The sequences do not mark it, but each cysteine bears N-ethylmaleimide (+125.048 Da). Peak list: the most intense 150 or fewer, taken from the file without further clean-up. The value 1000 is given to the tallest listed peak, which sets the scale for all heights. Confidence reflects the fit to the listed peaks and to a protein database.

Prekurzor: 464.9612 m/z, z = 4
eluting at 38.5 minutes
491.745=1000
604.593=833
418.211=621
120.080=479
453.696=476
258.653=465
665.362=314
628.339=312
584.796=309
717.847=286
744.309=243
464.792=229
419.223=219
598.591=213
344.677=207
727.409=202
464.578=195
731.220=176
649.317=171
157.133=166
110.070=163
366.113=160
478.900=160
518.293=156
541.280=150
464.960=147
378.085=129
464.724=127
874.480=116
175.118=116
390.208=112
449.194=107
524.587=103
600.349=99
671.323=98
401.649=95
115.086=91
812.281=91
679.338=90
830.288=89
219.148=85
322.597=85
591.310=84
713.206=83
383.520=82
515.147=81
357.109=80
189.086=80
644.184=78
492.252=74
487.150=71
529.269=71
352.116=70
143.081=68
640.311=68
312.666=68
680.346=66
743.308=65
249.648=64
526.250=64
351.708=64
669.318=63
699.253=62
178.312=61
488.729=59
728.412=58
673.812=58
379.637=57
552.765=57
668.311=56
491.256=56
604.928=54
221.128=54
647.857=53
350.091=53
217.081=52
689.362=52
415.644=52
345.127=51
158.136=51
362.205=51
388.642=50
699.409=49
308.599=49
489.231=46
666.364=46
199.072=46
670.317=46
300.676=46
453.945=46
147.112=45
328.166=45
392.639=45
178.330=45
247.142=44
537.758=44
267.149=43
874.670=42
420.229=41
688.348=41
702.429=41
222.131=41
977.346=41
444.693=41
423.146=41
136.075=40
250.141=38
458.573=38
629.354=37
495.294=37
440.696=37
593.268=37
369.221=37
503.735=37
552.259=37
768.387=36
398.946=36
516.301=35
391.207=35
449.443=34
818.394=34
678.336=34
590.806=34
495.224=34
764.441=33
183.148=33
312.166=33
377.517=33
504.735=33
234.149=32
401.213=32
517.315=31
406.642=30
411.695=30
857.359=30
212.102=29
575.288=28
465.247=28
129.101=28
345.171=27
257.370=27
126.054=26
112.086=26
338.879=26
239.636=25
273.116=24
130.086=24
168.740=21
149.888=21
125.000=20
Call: CGHHESVFFGDQGRR
Confidence: 99%
Other contenders: -
Modified residues: only the fixed ones
Formula: C79H113N27O24S
Mass error: -0.8 ppm
Matched intensity: 34%
Bonds covered: 11 of 14
Assigned peaks: imm H at 110.070; imm R-NH3 at 112.086; imm F at 120.080; y3^3 at 130.086; y1 at 175.118; y4-NH3^2 at 250.141; y4^2 at 258.653; y8^3 at 328.166; y6^2 at 344.677; b5^2 at 345.127; b6-H2O^2 at 379.637; b6^2 at 388.642; y7^2 at 418.211; b3 at 423.146; parent^4 at 464.960; y12^3 at 478.900; y8^2 at 491.745; y4 at 516.301; y13^3 at 524.587; y9^2 at 541.280; y10^2 at 584.796; y11-H2O^2 at 640.311; y11^2 at 649.317; y6-NH3 at 671.323; y6 at 688.348; y12^2 at 717.847; y7-NH3 at 818.394

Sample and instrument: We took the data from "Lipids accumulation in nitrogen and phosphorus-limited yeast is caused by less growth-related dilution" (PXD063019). The study covers Yarrowia lipolytica and Rhodotorula toruloides. Conditions of this sample: strain: IFO0880; material: cells; method: label-free data-dependent acquisition, Orbitrap Fusion Lumos. enzyme=trypsin. Fragmented using HCD.